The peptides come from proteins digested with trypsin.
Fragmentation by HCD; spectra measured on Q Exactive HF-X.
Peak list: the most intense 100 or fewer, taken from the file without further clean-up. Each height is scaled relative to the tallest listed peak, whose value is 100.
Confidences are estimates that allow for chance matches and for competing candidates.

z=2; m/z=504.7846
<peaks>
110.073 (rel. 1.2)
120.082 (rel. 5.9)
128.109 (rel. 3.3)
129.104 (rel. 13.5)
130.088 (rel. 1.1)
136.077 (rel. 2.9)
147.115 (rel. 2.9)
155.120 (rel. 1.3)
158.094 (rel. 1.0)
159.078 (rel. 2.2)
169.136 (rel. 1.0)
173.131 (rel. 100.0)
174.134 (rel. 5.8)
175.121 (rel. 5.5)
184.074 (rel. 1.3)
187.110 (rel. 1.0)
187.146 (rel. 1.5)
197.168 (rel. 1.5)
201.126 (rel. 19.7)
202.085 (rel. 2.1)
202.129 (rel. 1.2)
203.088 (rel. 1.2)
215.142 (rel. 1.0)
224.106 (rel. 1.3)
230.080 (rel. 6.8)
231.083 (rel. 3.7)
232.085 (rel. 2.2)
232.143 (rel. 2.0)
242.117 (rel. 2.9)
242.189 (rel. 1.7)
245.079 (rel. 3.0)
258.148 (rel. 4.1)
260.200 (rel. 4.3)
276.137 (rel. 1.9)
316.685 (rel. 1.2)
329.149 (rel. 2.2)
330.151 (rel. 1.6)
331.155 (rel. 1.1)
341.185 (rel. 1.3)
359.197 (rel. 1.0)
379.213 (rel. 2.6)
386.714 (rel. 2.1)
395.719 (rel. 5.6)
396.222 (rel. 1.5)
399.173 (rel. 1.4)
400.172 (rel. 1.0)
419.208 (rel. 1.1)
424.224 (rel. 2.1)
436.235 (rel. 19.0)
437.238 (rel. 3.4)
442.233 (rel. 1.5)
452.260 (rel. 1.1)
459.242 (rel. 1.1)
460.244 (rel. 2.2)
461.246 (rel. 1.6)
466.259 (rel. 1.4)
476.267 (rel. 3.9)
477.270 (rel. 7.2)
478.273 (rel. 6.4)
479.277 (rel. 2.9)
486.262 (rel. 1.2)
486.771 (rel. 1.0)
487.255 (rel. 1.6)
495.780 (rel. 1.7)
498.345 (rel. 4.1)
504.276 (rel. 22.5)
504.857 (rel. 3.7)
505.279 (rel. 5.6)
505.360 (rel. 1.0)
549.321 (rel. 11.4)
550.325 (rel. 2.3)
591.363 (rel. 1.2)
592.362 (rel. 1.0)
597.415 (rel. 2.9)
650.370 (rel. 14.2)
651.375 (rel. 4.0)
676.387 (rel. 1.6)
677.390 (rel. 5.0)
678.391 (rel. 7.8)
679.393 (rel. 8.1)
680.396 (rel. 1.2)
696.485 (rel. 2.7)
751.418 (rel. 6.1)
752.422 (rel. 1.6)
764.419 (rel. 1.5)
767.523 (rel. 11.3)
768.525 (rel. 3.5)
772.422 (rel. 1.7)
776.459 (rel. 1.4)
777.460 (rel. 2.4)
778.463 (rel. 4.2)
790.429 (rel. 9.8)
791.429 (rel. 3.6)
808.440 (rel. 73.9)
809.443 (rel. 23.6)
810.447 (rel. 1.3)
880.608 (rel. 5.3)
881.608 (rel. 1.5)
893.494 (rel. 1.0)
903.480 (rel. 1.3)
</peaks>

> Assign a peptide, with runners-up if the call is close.
SIGTTLGFGR
P(correct): 0.99

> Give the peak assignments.
imm(F) = 120.082, y1-NH3 = 158.094, int GT = 159.078, a2 = 173.131, a2 isotope = 174.134, y1 = 175.121, int TL-CO = 187.146, b2 = 201.126, b2 isotope = 202.129, int TL = 215.142, y2 = 232.143, b3 = 258.148, y6-H2O++ = 316.685, b4-H2O = 341.185, b4 = 359.197, y3 = 379.213, y8-H2O++ = 395.719, y8-H2O++ isotope = 396.222, y4-NH3 = 419.208, y4 = 436.235, y4 isotope = 437.238, b5-H2O = 442.233, y9-H2O++ = 452.260, b5 = 460.244, prec-H2O++ = 495.780, y5 = 549.321, y5 isotope = 550.325, y6 = 650.370, y6 isotope = 651.375, y7 = 751.418, y7 isotope = 752.422, y8-H2O = 790.429, y8-H2O isotope = 791.429, y8 = 808.440, y8 isotope = 809.443, y8 2nd isotope = 810.447

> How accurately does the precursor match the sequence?
Expected m/z 504.7773; deviation +14.5 ppm.